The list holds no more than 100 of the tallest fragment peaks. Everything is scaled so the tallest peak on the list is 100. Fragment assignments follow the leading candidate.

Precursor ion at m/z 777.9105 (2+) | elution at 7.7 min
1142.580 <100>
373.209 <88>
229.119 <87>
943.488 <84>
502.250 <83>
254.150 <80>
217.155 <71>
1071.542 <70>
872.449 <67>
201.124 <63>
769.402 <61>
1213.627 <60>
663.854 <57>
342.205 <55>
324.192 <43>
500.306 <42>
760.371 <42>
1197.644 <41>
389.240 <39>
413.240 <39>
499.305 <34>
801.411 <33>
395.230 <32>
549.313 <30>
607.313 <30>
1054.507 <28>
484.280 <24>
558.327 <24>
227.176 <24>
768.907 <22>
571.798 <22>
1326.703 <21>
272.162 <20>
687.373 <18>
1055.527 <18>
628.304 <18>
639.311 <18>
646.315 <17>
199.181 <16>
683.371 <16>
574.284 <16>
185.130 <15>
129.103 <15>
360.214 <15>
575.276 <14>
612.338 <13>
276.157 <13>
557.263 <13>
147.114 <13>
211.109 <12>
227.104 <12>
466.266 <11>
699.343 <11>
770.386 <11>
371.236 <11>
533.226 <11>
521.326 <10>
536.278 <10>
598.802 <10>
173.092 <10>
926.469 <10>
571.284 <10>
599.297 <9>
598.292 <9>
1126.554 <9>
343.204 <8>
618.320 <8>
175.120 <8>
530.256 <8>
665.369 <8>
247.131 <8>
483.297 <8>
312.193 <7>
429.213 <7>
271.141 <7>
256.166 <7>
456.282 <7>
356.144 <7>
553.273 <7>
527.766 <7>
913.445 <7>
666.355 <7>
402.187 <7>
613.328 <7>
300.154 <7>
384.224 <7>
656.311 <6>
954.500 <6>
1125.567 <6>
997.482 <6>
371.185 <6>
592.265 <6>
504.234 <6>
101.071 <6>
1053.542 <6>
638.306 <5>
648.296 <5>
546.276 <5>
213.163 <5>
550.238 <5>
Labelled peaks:
* 1142.58 = y11
* 373.21 = y3
* 229.12 = b2
* 943.49 = y9
* 1071.54 = y10
* 872.45 = y8
* 201.12 = a2
* 769.40 = precursor-NH3 2+
* 1213.63 = y12
* 663.85 = y13 2+
* 342.21 = b3
* 324.19 = b3-H2O
* 413.24 = b4
* 801.41 = y7
* 395.23 = b4-H2O
* 607.31 = y12 2+
* 1054.51 = b11
* 484.28 = b5
* 558.33 = y5
* 768.91 = precursor-H2O 2+
* 571.80 = y11 2+
* 1326.70 = y13
* 687.37 = y6
* 683.37 = b7
* 185.13 = internal-LA
* 129.10 = y1-H2O
* 612.34 = b6
* 276.16 = y2
* 147.11 = y1
* 211.11 = b2-H2O
* 227.10 = internal-PE
* 466.27 = b5-H2O
* 536.28 = y10 2+
* 598.80 = y12-NH3 2+
* 926.47 = y9-NH3
* 665.37 = b7-H2O
* 483.30 = y4-H2O
* 429.21 = internal-NEGK
* 271.14 = internal-AAQ
* 256.17 = internal-LAA
* 456.28 = a5
* 527.77 = y10-NH3 2+
* 666.36 = b7-NH3
* 384.22 = internal-LAAQ
* 1125.57 = y11-NH3
* 997.48 = b10
* 101.07 = imm. Q
* 1053.54 = y10-H2O
Proposed peptide: EVLAAQAANEGKPEK - firm
PTMs: none
Calculated mass: 1553.8049 Da
Error: +1.0 ppm
Backbone bonds with an ion: 13 of 14
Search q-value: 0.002
Protein: Elongation factor Ts (tsf, A0A1M6B2X9)
Protein positions: 125-139
Measured neutral mass: 1553.806 Da
Residues whose order the peaks leave open: E1-V2

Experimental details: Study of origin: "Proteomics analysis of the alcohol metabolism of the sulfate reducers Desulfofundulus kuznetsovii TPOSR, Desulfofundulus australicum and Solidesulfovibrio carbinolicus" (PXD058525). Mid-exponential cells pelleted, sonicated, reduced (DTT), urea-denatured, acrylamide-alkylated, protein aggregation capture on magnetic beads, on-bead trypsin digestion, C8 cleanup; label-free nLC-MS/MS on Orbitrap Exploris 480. Recorded for this sample: organism: Desulfofundulus kuznetsovii; strain: TPOSR; material: cells; genotype: wild type; treatment: electron donor: lactate (control); dose: 20 mM; time: mid-exponential phase; setting: 55 °C. The protein sample was treated with trypsin for digestion. The fragmentation method was HCD, and the measurements were made on Orbitrap Exploris 480.